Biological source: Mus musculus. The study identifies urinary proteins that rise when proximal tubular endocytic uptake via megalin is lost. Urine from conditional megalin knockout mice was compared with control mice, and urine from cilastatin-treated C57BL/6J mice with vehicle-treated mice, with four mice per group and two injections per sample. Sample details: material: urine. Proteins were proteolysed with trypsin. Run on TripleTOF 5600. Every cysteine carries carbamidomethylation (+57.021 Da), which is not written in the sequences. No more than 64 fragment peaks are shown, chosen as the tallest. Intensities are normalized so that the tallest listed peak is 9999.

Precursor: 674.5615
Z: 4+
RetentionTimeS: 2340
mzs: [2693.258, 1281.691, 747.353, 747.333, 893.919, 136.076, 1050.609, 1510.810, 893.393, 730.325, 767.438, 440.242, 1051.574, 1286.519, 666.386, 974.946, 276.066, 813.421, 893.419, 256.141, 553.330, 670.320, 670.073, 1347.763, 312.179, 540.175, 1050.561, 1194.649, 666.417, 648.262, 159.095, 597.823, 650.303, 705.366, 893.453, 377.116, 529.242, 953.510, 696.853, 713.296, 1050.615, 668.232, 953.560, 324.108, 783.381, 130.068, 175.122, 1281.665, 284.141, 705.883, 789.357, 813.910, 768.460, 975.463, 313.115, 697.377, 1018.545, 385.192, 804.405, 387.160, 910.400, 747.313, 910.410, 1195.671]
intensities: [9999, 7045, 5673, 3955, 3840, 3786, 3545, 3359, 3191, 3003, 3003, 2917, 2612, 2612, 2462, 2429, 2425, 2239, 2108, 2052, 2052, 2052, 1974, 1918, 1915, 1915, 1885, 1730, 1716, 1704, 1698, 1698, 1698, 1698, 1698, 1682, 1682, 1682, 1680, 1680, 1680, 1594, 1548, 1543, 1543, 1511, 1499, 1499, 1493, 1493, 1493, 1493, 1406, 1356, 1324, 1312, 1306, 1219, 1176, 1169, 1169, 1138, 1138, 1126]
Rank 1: NSQGFNVYCDTQSGSPWTLIQHR, probability 99%
Mods: only the fixed ones
Formula: C116H171N35O38S
Calculated mass: 2694.2245 Da
Precursor error: -2.8 ppm
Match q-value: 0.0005
Protein match: Angiopoietin-related protein 3 (Angptl3, Q9R182)
Neutral mass: 2694.217 Da
Matched peaks:
ion	m/z
y1	175.12
y2	312.18
y3	440.24
y4	553.33
y5	666.42
y6	767.44
y10	1194.65
y10^2	597.82
y11	1281.67
y12^2	705.37
y14^2	813.42
y15^2	893.42
y16^2	974.95
y16^3	650.30
y20^3	789.36
b4	387.16
b6	648.26
b7	747.33
b8	910.41
b11	1286.52
y12-17^2	696.85
y14-18^2	804.41
b3-17	313.12
b7-17	730.33
b8-17	893.39
precursor-18^4	670.07
precursor-17^4	670.32
CD internal	276.07
PW internal	284.14
YCDT internal	540.18
imm. Y	136.08
y15^2 isotope	893.92